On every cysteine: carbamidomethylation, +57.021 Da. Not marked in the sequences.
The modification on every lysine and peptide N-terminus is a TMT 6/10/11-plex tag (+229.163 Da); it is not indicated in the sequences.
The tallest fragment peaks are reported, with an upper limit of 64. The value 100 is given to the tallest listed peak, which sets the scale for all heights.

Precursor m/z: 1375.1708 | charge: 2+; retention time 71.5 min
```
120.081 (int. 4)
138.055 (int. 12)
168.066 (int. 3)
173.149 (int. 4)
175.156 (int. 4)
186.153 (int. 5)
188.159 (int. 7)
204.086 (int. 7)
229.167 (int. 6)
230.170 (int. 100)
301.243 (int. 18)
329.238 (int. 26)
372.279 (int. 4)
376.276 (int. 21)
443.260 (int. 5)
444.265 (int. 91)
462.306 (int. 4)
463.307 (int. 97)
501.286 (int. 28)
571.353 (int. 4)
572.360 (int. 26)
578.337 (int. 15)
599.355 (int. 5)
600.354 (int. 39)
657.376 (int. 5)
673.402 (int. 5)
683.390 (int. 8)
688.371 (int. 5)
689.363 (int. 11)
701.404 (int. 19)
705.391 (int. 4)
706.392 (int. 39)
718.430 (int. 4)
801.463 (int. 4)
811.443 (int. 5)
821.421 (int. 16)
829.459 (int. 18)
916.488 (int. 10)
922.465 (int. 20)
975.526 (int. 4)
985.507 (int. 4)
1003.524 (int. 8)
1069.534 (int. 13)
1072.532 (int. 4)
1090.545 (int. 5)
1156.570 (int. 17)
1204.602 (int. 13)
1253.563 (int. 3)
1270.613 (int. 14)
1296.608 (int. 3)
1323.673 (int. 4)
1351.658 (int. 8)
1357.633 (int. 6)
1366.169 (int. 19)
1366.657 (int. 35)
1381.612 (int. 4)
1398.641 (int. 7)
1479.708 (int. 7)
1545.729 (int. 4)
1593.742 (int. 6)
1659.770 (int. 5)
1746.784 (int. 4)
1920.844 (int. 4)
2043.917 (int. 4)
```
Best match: VDGVTQSSSNFQNSFTDQDSK
Est. probability: 99%
Lower-ranked matches: n/a
PTMs: only the fixed ones; Elemental formula: C110[13C]8H183N29[15N]2O44; Calculated mass: 2748.3244 Da; Precursor mass error: +1.0 ppm; Bond coverage: 20 of 20; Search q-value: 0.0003; Order taken from the database: none
What each peak is:
imm(F) 120.081
intact tag 230.170
a1 301.243
b1 329.238
y1 376.276
b2 444.265
y2 463.307
b3 501.286
a4 572.360
y3 578.337
b4 600.354
a5 673.402
b5-H2O 683.390
y4-H2O 688.371
y4-NH3 689.363
b5 701.404
y4 706.392
a6 801.463
b6-H2O 811.443
y5 821.421
b6 829.459
b7 916.488
y6 922.465
a8 975.526
b8-H2O 985.507
b8 1003.524
y7 1069.534
b9-H2O 1072.532
b9 1090.545
y8 1156.570
b10 1204.602
y9-NH3 1253.563
y9 1270.613
a11 1323.673
b11 1351.658
prec-H2O++ 1366.169
prec-NH3++ 1366.657
b12 1479.708
y11 1545.729
b13 1593.742
y12 1659.770
y13 1746.784
y15 1920.844
b17 2043.917

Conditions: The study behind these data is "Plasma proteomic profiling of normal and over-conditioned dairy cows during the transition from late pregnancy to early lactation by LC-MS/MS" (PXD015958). This sample is of Bos taurus origin. Proteins were proteolysed with trypsin. Run on Q Exactive Plus.